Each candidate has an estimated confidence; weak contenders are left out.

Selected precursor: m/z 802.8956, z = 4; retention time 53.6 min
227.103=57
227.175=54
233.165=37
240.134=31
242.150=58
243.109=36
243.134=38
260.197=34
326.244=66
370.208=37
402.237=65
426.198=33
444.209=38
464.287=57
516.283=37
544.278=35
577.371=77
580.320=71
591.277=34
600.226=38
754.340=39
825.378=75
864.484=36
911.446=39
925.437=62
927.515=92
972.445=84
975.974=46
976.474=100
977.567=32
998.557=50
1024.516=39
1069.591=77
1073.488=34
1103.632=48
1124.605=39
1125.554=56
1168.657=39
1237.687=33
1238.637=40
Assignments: y2 260.197, y4 464.287, y5 577.371, y7^2+ 402.237, b4 444.209, b5 591.277, b6 754.340, b7 825.378, b8 972.445, b18^2+ 1073.488, b4-18 426.198, internal-PELGF 544.278
Ranked matches: {"ADKEFYAFLENQEKIM(+15.99)GDLM(+15.99)PELGFLK": "90%"}
Formula: C146H222N32O45S2
Monoisotopic mass: 3207.5508 Da
Mass error: +0.8 ppm
Matched intensity: 30%
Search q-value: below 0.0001
From protein: Exported protein (VSAL_I2192, B6EIK7)
Position in protein: 302-328

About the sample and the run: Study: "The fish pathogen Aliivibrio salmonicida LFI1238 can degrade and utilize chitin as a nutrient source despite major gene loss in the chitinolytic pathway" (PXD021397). Source organism: Aliivibrio salmonicida LFI1238. Sample details: strain: LFI1238; medium: minimal medium with 1% beta-chitin as sole carbon source; time: mid-exponential phase. Digested with trypsin. The measurements used Q Exactive as the mass spectrometer and HCD for fragmentation.